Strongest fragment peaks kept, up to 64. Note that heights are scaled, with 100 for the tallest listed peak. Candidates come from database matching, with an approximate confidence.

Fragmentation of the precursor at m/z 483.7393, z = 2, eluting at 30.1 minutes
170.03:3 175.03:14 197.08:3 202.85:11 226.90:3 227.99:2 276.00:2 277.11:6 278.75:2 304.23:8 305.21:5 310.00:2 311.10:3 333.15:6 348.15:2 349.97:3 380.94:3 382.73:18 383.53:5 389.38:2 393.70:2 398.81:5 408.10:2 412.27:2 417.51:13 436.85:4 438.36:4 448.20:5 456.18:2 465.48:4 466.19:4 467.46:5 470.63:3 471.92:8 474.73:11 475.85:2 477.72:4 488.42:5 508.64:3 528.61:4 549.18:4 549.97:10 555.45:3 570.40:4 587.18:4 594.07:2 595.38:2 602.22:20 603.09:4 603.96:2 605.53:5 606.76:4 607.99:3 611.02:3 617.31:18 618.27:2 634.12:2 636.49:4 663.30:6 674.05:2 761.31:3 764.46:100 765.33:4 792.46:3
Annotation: 304.23 [y2], 417.51 [y3], 488.42 [y4], 617.31 [y5], 764.46 [y6], 382.73 [y6^2], 202.85 [b2], 549.97 [b5], 663.30 [b6], 792.46 [b7], 175.03 [y1 or a2], 474.73 [precursor-18^2], 618.27 [y5 isotope], 765.33 [y6 isotope]
Interpretation: AMFEALER (prob. 99%)
Modifications: none | Molecular formula: C42H67N11O13S | Theoretical neutral mass: 965.4641 Da | Bond coverage: 6 of 7 | Protein match: Anthranilate synthase component 1 (trpE, A0ABY6HA38) | Protein positions: 475-482 | Observed mass: 965.464 Da

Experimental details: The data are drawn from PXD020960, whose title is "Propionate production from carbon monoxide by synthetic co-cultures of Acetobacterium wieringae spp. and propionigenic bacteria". Species listed for the study: Acetobacterium wieringae and Anaerotignum neopropionicum DSM 3847. The sample: strain: Acetobacterium wieringae strain JM + Anaerotignum neopropionicum DSM 3847; material: cell pellet; treatment: carbon monoxide with 20 mM acetate; medium: basal medium with 1 mM formate, 0.1 g/L yeast extract, 20 mM acetate, CO/N2/CO2 (50:30:20) headspace; time: day 15; extract: SDS lysate, in-gel trypsin digest; fraction: gel slice 1. The digest was prepared with trypsin. Peptides were fragmented with CID and the spectra were recorded on LTQ Orbitrap. MS2 resolution: low (0.5 m/z tolerance).